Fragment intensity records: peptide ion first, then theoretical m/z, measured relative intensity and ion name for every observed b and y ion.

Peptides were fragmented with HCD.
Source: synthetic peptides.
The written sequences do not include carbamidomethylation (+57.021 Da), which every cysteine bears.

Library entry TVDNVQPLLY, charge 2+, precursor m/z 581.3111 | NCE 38
182.081  100 "y1",
201.123  16 "b2",
295.165  16 "y2",
316.150  4 "b3",
430.193  8 "b4",
505.302  5 "y4",
529.262  19 "b5",
657.320  8 "b6",
754.373  29 "b7",
867.457  21 "b8"

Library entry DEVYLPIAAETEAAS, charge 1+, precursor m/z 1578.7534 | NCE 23
344.145  3 "b3",
478.214  1 "y5",
507.209  11 "b4",
620.293  29 "b5",
678.294  3 "y7",
717.345  8 "b6",
749.331  13 "y8",
830.429  14 "b7",
901.467  35 "b8",
959.468  100 "y10",
972.504  35 "b9",
1072.552  16 "y11",
1101.546  35 "b10",
1202.594  20 "b11",
1235.615  5 "y12",
1331.637  25 "b12",
1334.684  2 "y13",
1402.674  47 "b13",
1473.711  46 "b14"

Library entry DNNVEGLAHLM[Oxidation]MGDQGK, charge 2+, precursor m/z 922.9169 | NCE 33
147.113  9 "y1",
204.134  36 "y2",
230.077  100 "b2",
332.193  33 "y3",
344.120  87 "b3",
443.188  34 "b4",
447.220  10 "y4",
504.241  25 "y5",
516.734  4 "y9²⁺",
572.231  3 "b5",
629.253  5 "b6",
635.282  30 "y6",
637.305  19 "y12²⁺",
701.826  3 "y13²⁺",
751.361  14 "y14²⁺",
782.317  21 "y7",
813.374  5 "b8",
865.403  4 "y16²⁺",
895.401  22 "y8",
950.433  20 "b9",
1032.460  37 "y9",
1063.517  14 "b10",
1103.497  34 "y10",
1273.603  25 "y12",
1402.645  24 "y13",
1513.641  4 "b14"

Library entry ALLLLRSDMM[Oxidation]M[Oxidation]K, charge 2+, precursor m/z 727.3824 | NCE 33
147.113  73 "y1",
185.128  84 "b2",
294.148  53 "y2",
298.213  67 "b3",
411.297  21 "b4",
572.224  20 "y4",
580.812  13 "b10²⁺",
635.322  23 "y10²⁺",
680.482  17 "b6",
882.541  100 "b8",
1013.581  43 "b9",
1043.468  13 "y8",
1156.552  13 "y9",
1160.617  33 "b10"

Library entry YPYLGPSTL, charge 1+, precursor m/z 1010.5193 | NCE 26
233.150  5 "y2",
261.123  32 "b2",
320.182  3 "y3",
417.234  70 "y4",
424.187  56 "b3",
474.256  100 "y5",
537.271  78 "b4",
587.340  99 "y6",
594.292  75 "b5",
691.345  7 "b6",
750.403  31 "y7",
778.377  18 "b7",
847.456  50 "y8",
879.425  33 "b8"

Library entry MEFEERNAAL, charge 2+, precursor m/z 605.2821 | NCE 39
132.102  25 "y1",
203.139  10 "y2",
261.090  58 "b2",
408.159  5 "b3",
544.320  19 "y5",
673.363  45 "y6",
802.405  39 "y7",
822.345  9 "b6",
936.388  13 "b7",
949.474  100 "y8",
1007.425  7 "b8",
1078.516  32 "y9"

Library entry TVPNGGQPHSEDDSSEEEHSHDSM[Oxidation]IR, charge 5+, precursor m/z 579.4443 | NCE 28
175.119  21 "y1",
201.123  83 "b2",
419.516  6 "y10³⁺",
431.198  7 "y7²⁺",
462.530  8 "y11³⁺",
491.541  29 "y12³⁺",
499.727  26 "y8²⁺",
520.551  32 "y13³⁺",
522.270  21 "y4",
558.893  13 "y14³⁺",
564.249  43 "y9²⁺",
628.770  80 "y10²⁺",
640.250  27 "y16³⁺",
693.291  87 "y11²⁺",
711.300  10 "b14²⁺",
736.807  100 "y12²⁺",
747.298  26 "y19³⁺",
774.356  16 "y6",
780.323  52 "y13²⁺",
827.998  44 "y22³⁺",
837.837  27 "y14²⁺",
861.388  17 "y7",
866.013  56 "y23³⁺",
895.350  24 "y15²⁺",
1003.387  24 "y17²⁺"

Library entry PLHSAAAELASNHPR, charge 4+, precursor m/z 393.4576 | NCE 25
174.605  3 "b3²⁺",
175.119  10 "y1",
205.119  8 "y3²⁺",
218.121  27 "b4²⁺",
253.640  52 "b5²⁺",
262.140  6 "y4²⁺",
265.480  7 "y7³⁺",
272.172  70 "y2",
289.158  45 "b6²⁺",
305.656  40 "y5²⁺",
324.677  16 "b7²⁺",
332.174  14 "y9³⁺",
341.175  100 "y6²⁺",
348.203  22 "b3",
355.853  3 "y10³⁺",
389.198  74 "b8²⁺",
397.717  99 "y7²⁺",
409.231  27 "y3",
435.235  15 "b4",
445.740  8 "b9²⁺",
454.229  14 "y13³⁺",
462.238  55 "y8²⁺",
481.259  2 "b10²⁺",
491.923  10 "y14³⁺",
497.757  63 "y9²⁺",
506.272  32 "b5",
523.274  25 "y4",
524.775  6 "b11²⁺",
533.275  41 "y10²⁺",
568.794  3 "y11²⁺",
577.309  49 "b6",
610.306  62 "y5",
612.310  9 "y12²⁺",
648.346  25 "b7",
681.343  55 "y6",
777.389  31 "b8",
794.427  20 "y7",
923.469  2 "y8"

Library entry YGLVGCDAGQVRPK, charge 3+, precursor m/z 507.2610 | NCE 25
147.113  1 "y1",
221.092  24 "b2",
244.166  4 "y2",
250.171  1 "y4²⁺",
314.200  1 "y5²⁺",
334.176  25 "b3",
342.711  2 "y6²⁺",
378.230  6 "y7²⁺",
400.267  4 "y3",
433.245  5 "b4",
435.743  2 "y8²⁺",
490.266  1 "b5",
499.335  5 "y4",
515.759  8 "y9²⁺",
544.269  100 "y10²⁺",
593.803  87 "y11²⁺",
627.394  2 "y5",
638.809  1 "b12²⁺",
650.346  40 "y12²⁺",
678.856  87 "y13²⁺",
684.415  9 "y6",
755.452  5 "y7",
765.324  3 "b7",
836.361  1 "b8",
870.479  4 "y8",
893.382  1 "b9",
1021.441  1 "b10",
1030.510  1 "y9",
1087.531  3 "y10"